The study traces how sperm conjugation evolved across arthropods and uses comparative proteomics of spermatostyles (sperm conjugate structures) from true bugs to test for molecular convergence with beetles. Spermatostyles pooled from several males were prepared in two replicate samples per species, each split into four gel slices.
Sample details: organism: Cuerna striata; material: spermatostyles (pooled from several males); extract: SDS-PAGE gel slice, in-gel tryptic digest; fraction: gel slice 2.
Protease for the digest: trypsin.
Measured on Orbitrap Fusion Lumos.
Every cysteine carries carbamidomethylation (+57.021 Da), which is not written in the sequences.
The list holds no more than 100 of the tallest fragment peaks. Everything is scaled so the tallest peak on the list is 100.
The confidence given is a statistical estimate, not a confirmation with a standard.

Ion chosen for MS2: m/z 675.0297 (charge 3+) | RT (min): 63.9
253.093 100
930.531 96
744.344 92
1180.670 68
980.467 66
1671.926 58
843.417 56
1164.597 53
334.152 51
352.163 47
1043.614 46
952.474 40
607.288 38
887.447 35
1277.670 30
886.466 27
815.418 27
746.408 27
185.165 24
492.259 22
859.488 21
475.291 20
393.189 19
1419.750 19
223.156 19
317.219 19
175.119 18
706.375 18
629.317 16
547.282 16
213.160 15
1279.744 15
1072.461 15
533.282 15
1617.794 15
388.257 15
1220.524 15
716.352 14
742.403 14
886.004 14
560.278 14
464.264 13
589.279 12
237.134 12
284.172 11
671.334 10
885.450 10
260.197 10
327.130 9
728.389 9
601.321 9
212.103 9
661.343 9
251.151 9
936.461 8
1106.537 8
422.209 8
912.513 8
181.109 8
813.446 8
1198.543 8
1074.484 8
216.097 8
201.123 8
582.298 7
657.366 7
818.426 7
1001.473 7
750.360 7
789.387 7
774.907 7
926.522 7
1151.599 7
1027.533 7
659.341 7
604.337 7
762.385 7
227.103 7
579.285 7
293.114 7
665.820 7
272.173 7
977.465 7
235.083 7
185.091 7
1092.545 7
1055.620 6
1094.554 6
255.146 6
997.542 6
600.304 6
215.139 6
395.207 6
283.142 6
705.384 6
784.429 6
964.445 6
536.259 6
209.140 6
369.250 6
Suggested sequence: HDVPSAHVHIALAAESAGLK, probability 0.99
Modifications: none; Chemical formula: C89H143N27O27; Calculated mass: 2022.0647 Da; Error: +1.3 ppm; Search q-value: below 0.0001; Observed mass: 2022.067 Da
Ion assignments: 185.091 [internal PS]; 209.140 [internal HV-CO]; 216.097 [internal SAG]; 223.156 [internal HI-CO]; 235.083 [b2-H2O]; 237.134 [internal HV]; 251.151 [internal HI]; 253.093 [b2]; 260.197 [y2]; 317.219 [y3]; 334.152 [b3-H2O]; 352.163 [b3]; 369.250 [internal IALA]; 388.257 [y4]; 393.189 [internal PSAH]; 395.207 [internal SAHV]; 422.209 [b8++]; 475.291 [y5]; 492.259 [internal PSAHV]; 547.282 [b10++]; 589.279 [b6-H2O]; 604.337 [y6]; 607.288 [b6]; 629.317 [internal PSAHVH]; 657.366 [y7-H2O]; 716.352 [a7]; 728.389 [y8-H2O]; 744.344 [b7]; 746.408 [y8]; 774.907 [b15++]; 815.418 [a8]; 818.426 [b16++]; 843.417 [b8]; 859.488 [y9]; 886.004 [y18++]; 912.513 [y10-H2O]; 930.531 [y10]; 952.474 [a9]; 980.467 [b9]; 1043.614 [y11]; 1164.597 [b11]; 1180.670 [y12]; 1277.670 [b12]; 1279.744 [y13]; 1419.750 [b14]; 1617.794 [b16-H2O]; 1671.926 [y17]